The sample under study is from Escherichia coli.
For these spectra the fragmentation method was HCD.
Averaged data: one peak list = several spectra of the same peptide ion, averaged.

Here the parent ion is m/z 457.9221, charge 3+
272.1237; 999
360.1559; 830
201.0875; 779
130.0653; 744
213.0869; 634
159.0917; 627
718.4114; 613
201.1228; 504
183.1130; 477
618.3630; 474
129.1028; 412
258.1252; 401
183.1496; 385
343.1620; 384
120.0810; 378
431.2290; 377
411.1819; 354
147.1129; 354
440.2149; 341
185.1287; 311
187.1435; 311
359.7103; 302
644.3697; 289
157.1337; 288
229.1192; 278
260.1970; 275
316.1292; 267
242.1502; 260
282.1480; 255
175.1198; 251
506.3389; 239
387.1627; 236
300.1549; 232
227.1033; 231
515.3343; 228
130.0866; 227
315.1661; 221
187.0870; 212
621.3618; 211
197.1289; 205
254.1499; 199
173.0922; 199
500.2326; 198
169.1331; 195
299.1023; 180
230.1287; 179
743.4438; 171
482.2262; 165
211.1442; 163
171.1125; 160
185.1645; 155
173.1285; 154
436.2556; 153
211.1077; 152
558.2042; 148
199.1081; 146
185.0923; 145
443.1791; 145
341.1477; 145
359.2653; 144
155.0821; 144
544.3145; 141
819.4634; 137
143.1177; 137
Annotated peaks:
272.12	b3
360.16	PDF internal
718.41	y6
129.10	a2
343.16	b4
120.08	immonium F
147.11	y1
440.21	b5
359.71	y6 2+
260.20	y2
506.34	y4
130.09	y1-NH3
315.17	a4
621.36	y5
341.15	GDAP internal
359.27	y3
819.46	y7
Match: VGDAPITPDFVLK
Match confidence: very high, 99%
Also possible: none
Formula: C64H102N14O19 | Monoisotopic mass: 1370.7446 Da | Share of listed intensity explained: 32% | Bond coverage: 10 of 12 | From protein: Phosphoglucosamine mutase (glmM, P31120) | Protein positions: 16-28 | Residues whose order the peaks leave open: V1-D3